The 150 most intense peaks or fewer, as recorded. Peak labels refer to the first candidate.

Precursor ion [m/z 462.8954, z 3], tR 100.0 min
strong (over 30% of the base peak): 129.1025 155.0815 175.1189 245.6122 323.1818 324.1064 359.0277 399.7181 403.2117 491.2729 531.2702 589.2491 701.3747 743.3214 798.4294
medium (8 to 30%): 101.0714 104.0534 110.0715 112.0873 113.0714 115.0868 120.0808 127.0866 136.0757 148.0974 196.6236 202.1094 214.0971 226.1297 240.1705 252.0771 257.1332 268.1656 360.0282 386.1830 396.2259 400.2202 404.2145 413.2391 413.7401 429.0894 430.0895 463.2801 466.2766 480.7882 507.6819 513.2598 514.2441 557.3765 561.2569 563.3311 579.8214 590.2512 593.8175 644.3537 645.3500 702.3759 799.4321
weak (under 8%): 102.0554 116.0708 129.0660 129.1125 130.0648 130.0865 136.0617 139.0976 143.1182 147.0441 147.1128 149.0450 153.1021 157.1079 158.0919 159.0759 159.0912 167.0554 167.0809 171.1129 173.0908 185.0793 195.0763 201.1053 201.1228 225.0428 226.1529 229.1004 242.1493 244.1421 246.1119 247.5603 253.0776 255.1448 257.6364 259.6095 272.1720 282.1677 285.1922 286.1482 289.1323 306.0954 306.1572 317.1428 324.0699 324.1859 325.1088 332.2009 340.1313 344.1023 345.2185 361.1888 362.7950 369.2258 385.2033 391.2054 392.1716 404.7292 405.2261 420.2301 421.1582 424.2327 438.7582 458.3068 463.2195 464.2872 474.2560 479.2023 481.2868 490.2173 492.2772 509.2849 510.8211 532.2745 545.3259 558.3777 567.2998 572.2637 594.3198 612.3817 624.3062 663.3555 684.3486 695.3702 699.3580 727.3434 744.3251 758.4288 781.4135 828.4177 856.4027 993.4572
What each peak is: y1 +R = 175.1189 | y2 +M = 306.1572 | y3 +P = 403.2117 | y3 2+ = 202.1094 | y4 +Q = 531.2702 | y5 +L = 644.3537 | y6 +G = 701.3747 | y7 +P = 798.4294 | y7 2+ = 399.7181 | b2 +RS[Phospho] = 324.1064 | b3 +P = 421.1582 | b4 2+ +P = 259.6095 | b5 +A = 589.2491 | b7 +PG = 743.3214 | b8 +L = 856.4027 | y1-H2O = 157.1079 | y1-NH3 = 158.0919 | y2-NH3 = 289.1323 | y3-H2O = 385.2033 | y3-NH3 = 386.1830 | y4-H2O = 513.2598 | y4-NH3 = 514.2441 | y6-NH3 = 684.3486 | y7-NH3 2+ = 391.2054 | b2-H3PO4 = 226.1297 | b2-H2O = 306.0954 | b3-H3PO4 = 323.1818 | b4-H3PO4 = 420.2301 | b5-H3PO4 = 491.2729 | b8-H3PO4 = 758.4288 | a1 = 129.1125 | a5 = 561.2569 | int PG-CO = 127.0866 | int GL-CO = 143.1182 | int PG = 155.0815 | int GL = 171.1129 | int PM-CO = 201.1053 | int PM = 229.1004 | int LQ = 242.1493 | int PGL = 268.1656 | int PGLQ = 396.2259 | imm Q = 101.0714 | imm M = 104.0534 | imm R-NH3 = 112.0873 | b3-H3PO4 13C = 324.1859 | b2 13C = 325.1088 | y7 2+ 13C = 400.2202 | y3 13C = 404.2145 | b5-H3PO4 13C = 492.2772 | y4 13C = 532.2745 | b5 13C = 590.2512 | y6 13C = 702.3759 | b7 13C = 744.3251 | y7 13C = 799.4321
Proposed peptide: RS[Phospho]PPAPGLQPMR
Estimated confidence: firm
Elemental formula: C56H96N19O18PS
Calculated mass: 1385.6639 Da
Mass error: +0.3 ppm
Bond coverage: 10 of 11
Protein's organism: Homo sapiens
Order not shown by the fragments: R1-S2

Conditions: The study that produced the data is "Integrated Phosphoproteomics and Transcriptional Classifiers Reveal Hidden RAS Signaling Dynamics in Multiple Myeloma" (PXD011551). The sample derives from Homo sapiens. Conditions of this sample: health: multiple myeloma; strain: MM.1S; extract: phosphopeptide enrichment (Fe3+-IMAC). Proteins were proteolysed with trypsin. Setup: Q Exactive Plus, HCD.